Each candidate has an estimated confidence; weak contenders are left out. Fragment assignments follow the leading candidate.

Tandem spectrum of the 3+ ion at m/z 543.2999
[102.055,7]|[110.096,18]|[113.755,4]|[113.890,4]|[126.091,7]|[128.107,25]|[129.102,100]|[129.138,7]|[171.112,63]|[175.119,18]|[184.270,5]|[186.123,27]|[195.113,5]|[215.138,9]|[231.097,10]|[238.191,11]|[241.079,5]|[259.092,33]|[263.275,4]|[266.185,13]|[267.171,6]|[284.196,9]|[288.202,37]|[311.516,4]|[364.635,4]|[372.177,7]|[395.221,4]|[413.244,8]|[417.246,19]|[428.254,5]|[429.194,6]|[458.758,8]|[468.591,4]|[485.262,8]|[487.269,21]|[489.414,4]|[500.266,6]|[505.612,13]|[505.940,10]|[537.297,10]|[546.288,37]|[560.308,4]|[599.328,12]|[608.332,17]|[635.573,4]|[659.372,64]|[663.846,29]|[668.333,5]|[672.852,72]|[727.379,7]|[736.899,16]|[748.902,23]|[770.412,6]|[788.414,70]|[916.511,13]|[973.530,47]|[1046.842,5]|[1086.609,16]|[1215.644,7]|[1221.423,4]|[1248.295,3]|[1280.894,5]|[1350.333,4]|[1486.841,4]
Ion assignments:
ion	m/z
y1 +R	175.119
y2 +L	288.202
y3 +E	417.246
y4 +E	546.288
y5 +L	659.372
y6 +E	788.414
y7 +K	916.511
y7++	458.758
y8 +G	973.530
y8++	487.269
y9 +I	1086.609
y10++ +E	608.332
y11++ +E	672.852
y12++ +K	736.899
b2 +[+42.0106]-LK	284.196
b8++	485.262
y10-H2O++	599.328
y11-H2O++	663.846
b2-H2O	266.185
b2-NH3	267.171
a1	128.107
parent-H2O+++	537.297
IG internal	171.112
GK internal	186.123
EE-CO internal	231.097
EE-H2O internal	241.079
EE internal	259.092
EEI internal	372.177
EEIG internal	429.194
imm. E	102.055
Best candidate: [+42.0106]-LKEEIGKELEELR [almost certain]
Elemental formula: C71H122N18O25 | Calculated monoisotopic mass: 1626.8829 Da | Mass error: -3.1 ppm | Explained intensity: 70% | Backbone bonds with an ion: 12 of 12 | Source protein: Apolipoprotein A-IV (APOA4, P06727) | Position in protein: 98-110 | Protein's organism: Homo sapiens | Neutral mass: 1626.878 Da

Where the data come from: The sample was obtained from Homo sapiens. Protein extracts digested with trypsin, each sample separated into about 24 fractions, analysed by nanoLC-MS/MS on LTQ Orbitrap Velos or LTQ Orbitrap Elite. Digest: trypsin. Peptide fragmentation: HCD.